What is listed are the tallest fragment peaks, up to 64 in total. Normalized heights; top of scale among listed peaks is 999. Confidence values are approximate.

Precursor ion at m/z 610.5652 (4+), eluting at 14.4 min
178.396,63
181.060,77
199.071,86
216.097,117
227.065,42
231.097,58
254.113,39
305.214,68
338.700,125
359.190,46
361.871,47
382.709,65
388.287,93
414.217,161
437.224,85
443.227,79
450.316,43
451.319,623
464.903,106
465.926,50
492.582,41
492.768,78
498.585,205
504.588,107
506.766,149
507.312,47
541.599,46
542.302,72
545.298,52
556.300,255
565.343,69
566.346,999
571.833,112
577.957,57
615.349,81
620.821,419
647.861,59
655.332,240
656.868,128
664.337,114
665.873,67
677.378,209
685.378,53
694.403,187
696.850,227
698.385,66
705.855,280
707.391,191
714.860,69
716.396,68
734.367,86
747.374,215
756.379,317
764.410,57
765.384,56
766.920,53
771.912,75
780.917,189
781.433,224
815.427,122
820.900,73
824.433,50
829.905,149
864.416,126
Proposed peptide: (+304.21)-RRS(+79.97)EVVESTTESQDK(+304.21) - very strong
Error: +0.7 ppm
Matched intensity: 68%
Protein match: Telomere-associated protein RIF1 (RIF1, Q5UIP0)
Position in protein: 1420-1434
Species: Homo sapiens
Annotation:
216.097	int SQ
231.097	int TE
305.214	intact tag
338.700	y3-H2O++
382.709	y4-NH3++
414.217	b7+++
443.227	b8+++
451.319	y1+
506.766	b5++
507.312	b6-H3PO4++
556.300	b6++
566.346	y2+
571.833	b7-H3PO4++
615.349	b8-H3PO4++
620.821	b7++
655.332	b8-H2O++
664.337	b8++
665.873	b9-H3PO4++
677.378	y3-NH3+
694.403	y3+
705.855	b9-H2O++
714.860	b9++
716.396	b10-H3PO4++
756.379	b10-H2O++
764.410	y4-NH3+
765.384	b10++
780.917	b11-H3PO4++
781.433	y4+
820.900	b11-H2O++
824.433	b12-H3PO4++
829.905	b11++
864.416	b12-H2O++

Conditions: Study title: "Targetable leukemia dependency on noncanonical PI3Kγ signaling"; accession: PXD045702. Sample origin: Homo sapiens. The sample: extract: phosphopeptide enrichment (Fe-NTA). Enzyme: trypsin. Data were collected with HCD fragmentation on Orbitrap Fusion Lumos.